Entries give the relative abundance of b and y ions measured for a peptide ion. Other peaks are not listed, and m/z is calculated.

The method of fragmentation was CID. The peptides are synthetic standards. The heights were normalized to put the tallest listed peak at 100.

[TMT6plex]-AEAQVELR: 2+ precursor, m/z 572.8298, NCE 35
ion 970.541: 29 = b7
ion 857.457: 100 = b6
ion 844.452: 16 = y7
ion 728.414: 31 = b5
ion 715.410: 28 = y6
ion 644.373: 5 = y5
ion 629.346: 40 = b4
ion 516.314: 4 = y4
ion 501.287: 10 = b3
ion 430.250: 26 = b2
ion 417.246: 3 = y3
ion 301.207: 10 = b1
ion 288.203: 46 = y2
ion 175.119: 11 = y1

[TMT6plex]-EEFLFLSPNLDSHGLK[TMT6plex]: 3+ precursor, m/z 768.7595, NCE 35
ion 1621.831: 10 = b12
ion 1534.799: 14 = b11
ion 1419.772: 4 = b10
ion 1409.795: 1 = y11
ion 1306.688: 6 = b9
ion 1296.711: 8 = y10
ion 1209.679: 20 = y9
ion 1192.645: 3 = b8
ion 1112.626: 4 = y8
ion 1095.592: 72 = b7
ion 1008.560: 48 = b6
ion 998.583: 6 = y7
ion 973.533: 6 = y15²⁺
ion 965.001: 16 = b15²⁺
ion 908.459: 32 = b14²⁺
ion 895.476: 45 = b5
ion 885.499: 31 = y6
ion 879.949: 21 = b13²⁺
ion 835.477: 5 = y13²⁺
ion 778.935: 3 = y12²⁺
ion 770.472: 1 = y5
ion 748.408: 37 = b4
ion 705.401: 13 = y11²⁺
ion 683.440: 27 = y4
ion 648.859: 38 = y10²⁺
ion 635.324: 10 = b3
ion 605.343: 88 = y9²⁺
ion 556.817: 3 = y8²⁺
ion 546.381: 100 = y3
ion 499.795: 10 = y7²⁺
ion 489.360: 27 = y2
ion 488.255: 10 = b2
ion 443.253: 6 = y6²⁺
ion 385.740: 16 = y5²⁺
ion 376.276: 31 = y1
ion 359.213: 10 = b1
ion 342.224: 15 = y4²⁺

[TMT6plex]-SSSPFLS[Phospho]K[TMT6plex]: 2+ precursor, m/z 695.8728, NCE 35
ion 1074.543: 3 = y7
ion 1015.470: 5 = b7
ion 987.511: 8 = y6
ion 900.479: 70 = y5
ion 848.472: 29 = b6
ion 803.427: 25 = y4
ion 735.387: 11 = b5
ion 656.358: 100 = y3
ion 588.319: 9 = b4
ion 543.274: 15 = y2
ion 494.259: 2 = y6²⁺
ion 491.266: 97 = b3
ion 404.234: 11 = b2
ion 376.276: 80 = y1
ion 317.202: 8 = b1

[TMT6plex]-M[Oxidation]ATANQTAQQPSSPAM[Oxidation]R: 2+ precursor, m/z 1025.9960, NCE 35
ion 1876.873: 7 = b16
ion 1729.838: 4 = b15
ion 1674.786: 11 = y16
ion 1603.749: 9 = y15
ion 1561.748: 24 = b13
ion 1502.702: 16 = y14
ion 1474.716: 11 = b12
ion 1431.665: 22 = y13
ion 1317.622: 9 = y12
ion 1290.631: 100 = b10
ion 1189.563: 22 = y11
ion 1162.572: 31 = b9
ion 1088.515: 18 = y10
ion 1034.514: 4 = b8
ion 963.477: 71 = b7
ion 889.420: 24 = y8
ion 862.429: 13 = b6
ion 761.361: 96 = y7
ion 734.370: 9 = b5
ion 664.308: 4 = y6
ion 620.328: 11 = b4
ion 577.276: 7 = y5
ion 549.290: 7 = b3
ion 490.244: 20 = y4
ion 448.243: 7 = b2
ion 377.206: 7 = b1

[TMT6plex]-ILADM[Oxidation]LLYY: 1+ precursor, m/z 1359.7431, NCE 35
ion 1178.669: 100 = b8
ion 1017.496: 2 = y8
ion 1015.606: 87 = b7
ion 902.522: 36 = b6
ion 789.438: 16 = b5
ion 642.402: 46 = b4
ion 527.375: 7 = b3
ion 456.338: 5 = b2

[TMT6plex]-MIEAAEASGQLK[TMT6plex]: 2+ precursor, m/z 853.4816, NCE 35
ion 1345.752: 12 = y11
ion 1330.687: 44 = b11
ion 1232.668: 25 = y10
ion 1217.603: 12 = b10
ion 1103.626: 19 = y9
ion 1089.545: 6 = b9
ion 1032.523: 34 = b8
ion 961.552: 22 = y7
ion 945.491: 25 = b7
ion 874.454: 19 = b6
ion 832.509: 78 = y6
ion 761.472: 53 = y5
ion 745.412: 28 = b5
ion 674.440: 44 = y4
ion 673.380: 78 = y11²⁺
ion 617.418: 25 = y3
ion 603.337: 19 = b3
ion 552.317: 6 = y9²⁺
ion 489.360: 22 = y2
ion 474.295: 16 = b2
ion 376.276: 100 = y1
ion 361.211: 9 = b1

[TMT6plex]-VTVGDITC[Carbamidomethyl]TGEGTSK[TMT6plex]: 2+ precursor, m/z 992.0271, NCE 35
ion 1654.816: 34 = y14
ion 1607.778: 5 = b14
ion 1553.768: 14 = y13
ion 1520.746: 6 = b13
ion 1454.699: 45 = y12
ion 1419.699: 4 = b12
ion 1397.678: 9 = y11
ion 1362.677: 24 = b11
ion 1282.651: 76 = y10
ion 1233.635: 4 = b10
ion 1176.613: 8 = b9
ion 1169.567: 39 = y9
ion 1075.566: 8 = b8
ion 1068.519: 20 = y8
ion 915.535: 16 = b7
ion 908.489: 17 = y7
ion 827.911: 1 = y14²⁺
ion 814.487: 21 = b6
ion 807.441: 22 = y6
ion 750.419: 6 = y5
ion 701.403: 100 = b5
ion 621.377: 32 = y4
ion 586.376: 7 = b4
ion 585.287: 1 = y9²⁺
ion 564.355: 4 = y3
ion 529.355: 14 = b3
ion 463.308: 9 = y2
ion 430.286: 16 = b2
ion 376.276: 7 = y1
ion 329.239: 12 = b1

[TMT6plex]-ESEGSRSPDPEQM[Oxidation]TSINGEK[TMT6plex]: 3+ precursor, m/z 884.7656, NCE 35
ion 1478.736: 14 = y11
ion 1174.554: 6 = b9
ion 1147.542: 2 = y19²⁺
ion 1139.011: 3 = b19²⁺
ion 1039.505: 3 = y17²⁺
ion 876.499: 2 = y6
ion 845.911: 3 = y13²⁺
ion 838.375: 5 = b13²⁺
ion 797.385: 2 = y12²⁺
ion 789.467: 3 = y5
ion 764.857: 3 = b12²⁺
ion 739.872: 3 = y11²⁺
ion 700.828: 6 = b11²⁺
ion 676.383: 5 = y4
ion 587.781: 100 = b9²⁺
ion 575.287: 3 = b3
ion 562.340: 3 = y3
ion 446.245: 2 = b2
ion 438.225: 2 = b6²⁺
ion 376.276: 3 = y1
ion 359.213: 2 = b1

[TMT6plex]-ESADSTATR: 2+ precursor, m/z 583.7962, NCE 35
ion 992.473: 11 = b8
ion 891.426: 13 = b7
ion 820.389: 9 = b6
ion 808.380: 15 = y8
ion 721.348: 5 = y7
ion 719.341: 5 = b5
ion 650.310: 4 = y6
ion 632.309: 98 = b4
ion 535.283: 100 = y5
ion 517.282: 13 = b3
ion 448.251: 2 = y4
ion 446.245: 5 = b2
ion 359.213: 12 = b1
ion 347.204: 3 = y3
ion 276.167: 2 = y2
ion 175.119: 5 = y1